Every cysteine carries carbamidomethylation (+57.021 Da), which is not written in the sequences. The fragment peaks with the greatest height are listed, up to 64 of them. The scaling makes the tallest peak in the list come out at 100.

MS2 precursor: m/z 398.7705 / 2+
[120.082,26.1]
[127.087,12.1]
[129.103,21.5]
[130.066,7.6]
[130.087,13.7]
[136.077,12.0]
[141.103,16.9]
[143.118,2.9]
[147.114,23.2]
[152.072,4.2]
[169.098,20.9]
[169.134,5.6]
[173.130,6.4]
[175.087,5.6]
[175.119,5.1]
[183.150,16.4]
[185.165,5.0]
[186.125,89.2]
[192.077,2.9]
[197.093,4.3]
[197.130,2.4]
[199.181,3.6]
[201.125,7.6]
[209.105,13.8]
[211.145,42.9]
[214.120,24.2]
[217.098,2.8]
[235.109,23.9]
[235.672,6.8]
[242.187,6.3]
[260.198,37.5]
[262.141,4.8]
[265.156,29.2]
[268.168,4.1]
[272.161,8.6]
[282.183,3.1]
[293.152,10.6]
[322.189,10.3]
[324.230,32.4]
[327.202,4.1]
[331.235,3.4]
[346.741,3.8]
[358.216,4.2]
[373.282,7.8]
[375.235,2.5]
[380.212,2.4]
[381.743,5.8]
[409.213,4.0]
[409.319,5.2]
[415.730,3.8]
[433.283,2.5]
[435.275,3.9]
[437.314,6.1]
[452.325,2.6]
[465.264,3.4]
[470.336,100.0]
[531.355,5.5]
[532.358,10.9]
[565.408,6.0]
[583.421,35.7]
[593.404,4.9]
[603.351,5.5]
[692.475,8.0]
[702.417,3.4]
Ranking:
#1 NVIPLLK (fairly high)
Mods: none
Backbone bonds with an ion: 5 of 6
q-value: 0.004
Order taken from the database: N1-V2
Ions assigned: 129.103 (y1-H2O) | 130.087 (y1-NH3) | 147.114 (y1) | 183.150 (internal-IP-CO) | 186.125 (a2) | 197.093 (b2-NH3) | 211.145 (internal-IP) | 214.120 (b2) | 235.672 (y4++) | 242.187 (y2-H2O) | 260.198 (y2) | 324.230 (internal-IPL) | 327.202 (b3) | 373.282 (y3) | 437.314 (internal-IPLL) | 452.325 (y4-H2O) | 470.336 (y4) | 583.421 (y5)

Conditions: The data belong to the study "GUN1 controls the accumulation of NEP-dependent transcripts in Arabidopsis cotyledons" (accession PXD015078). The sample was obtained from Arabidopsis thaliana. Digested with trypsin. Data were collected on Q Exactive.